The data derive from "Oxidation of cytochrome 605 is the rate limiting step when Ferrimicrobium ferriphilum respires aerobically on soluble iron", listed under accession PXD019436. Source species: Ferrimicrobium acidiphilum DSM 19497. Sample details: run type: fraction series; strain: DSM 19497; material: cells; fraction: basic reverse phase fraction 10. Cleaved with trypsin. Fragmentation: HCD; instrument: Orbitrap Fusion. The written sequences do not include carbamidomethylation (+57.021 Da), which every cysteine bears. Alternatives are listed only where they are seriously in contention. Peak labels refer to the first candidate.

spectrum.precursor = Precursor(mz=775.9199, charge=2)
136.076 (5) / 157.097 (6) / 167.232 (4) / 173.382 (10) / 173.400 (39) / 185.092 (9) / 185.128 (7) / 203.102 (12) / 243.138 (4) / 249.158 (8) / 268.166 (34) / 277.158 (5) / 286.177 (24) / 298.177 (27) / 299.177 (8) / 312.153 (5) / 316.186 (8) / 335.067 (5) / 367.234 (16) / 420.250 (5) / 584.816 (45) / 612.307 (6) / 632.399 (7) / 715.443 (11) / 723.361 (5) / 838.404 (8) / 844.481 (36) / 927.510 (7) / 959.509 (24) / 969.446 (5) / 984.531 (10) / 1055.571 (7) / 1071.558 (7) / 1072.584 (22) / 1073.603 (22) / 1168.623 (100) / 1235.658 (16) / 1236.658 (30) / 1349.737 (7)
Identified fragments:
y4 420.250
y6 632.399
y8 844.481
y9 959.509
y10 1072.584
y11 1235.658
b2 203.102
b3 316.186
y10-NH3 1055.571
b2-H2O 185.092
b3-H2O 298.177
int LTA-H2O 268.166
int LTA 286.177
imm Y 136.076
Top candidate: TTIYLDPDVLTATK 99%
Formula: C70H115N15O24
Calculated mass: 1549.8239 Da
Backbone bonds with an ion: 7 of 13
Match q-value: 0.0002
Precursor neutral mass: 1549.825 Da
Order taken from the database: P7-D8, V9-L10, T11-K14